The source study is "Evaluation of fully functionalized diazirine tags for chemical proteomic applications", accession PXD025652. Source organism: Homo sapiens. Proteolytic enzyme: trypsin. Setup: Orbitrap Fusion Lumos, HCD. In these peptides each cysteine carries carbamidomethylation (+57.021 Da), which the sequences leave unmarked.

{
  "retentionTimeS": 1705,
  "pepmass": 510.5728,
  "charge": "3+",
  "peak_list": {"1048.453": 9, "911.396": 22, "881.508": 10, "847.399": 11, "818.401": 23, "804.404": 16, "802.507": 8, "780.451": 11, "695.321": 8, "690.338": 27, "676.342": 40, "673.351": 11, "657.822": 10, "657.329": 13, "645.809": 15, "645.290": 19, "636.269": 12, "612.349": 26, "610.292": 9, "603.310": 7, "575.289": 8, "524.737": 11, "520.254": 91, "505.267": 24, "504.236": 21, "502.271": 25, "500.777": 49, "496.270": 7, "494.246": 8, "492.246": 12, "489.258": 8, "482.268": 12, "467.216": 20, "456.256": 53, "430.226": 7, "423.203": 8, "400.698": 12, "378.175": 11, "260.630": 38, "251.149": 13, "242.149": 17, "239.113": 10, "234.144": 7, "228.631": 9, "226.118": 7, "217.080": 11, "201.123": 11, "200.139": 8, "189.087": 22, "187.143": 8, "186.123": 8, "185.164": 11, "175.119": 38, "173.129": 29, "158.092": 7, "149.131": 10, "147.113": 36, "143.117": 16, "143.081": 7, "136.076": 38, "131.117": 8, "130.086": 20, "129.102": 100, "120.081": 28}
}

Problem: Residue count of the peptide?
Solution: 14 amino acid residues.

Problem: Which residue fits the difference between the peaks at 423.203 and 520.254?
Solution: Taking the difference yields 97.051, in agreement with proline (P), residue mass 97.053.

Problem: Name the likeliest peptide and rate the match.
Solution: SEGKSM(+15.99)FAGVPTM(+15.99)R 99%

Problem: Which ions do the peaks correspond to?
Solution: y4+ 520.25, y4-CH4SO+ 456.26, y6+ 676.34, y4++ 260.63, y1+ 175.12, Imm-F 120.08, y6-CH4SO+ 612.35, b9+ 911.40, a2+ 189.09, y12++ 657.33, b6+ 636.27, b2+ 217.08, b9-CH4SO+ 847.40, y4-CH4SO++ 228.63, y3+ 423.20, y1-NH3+ 158.09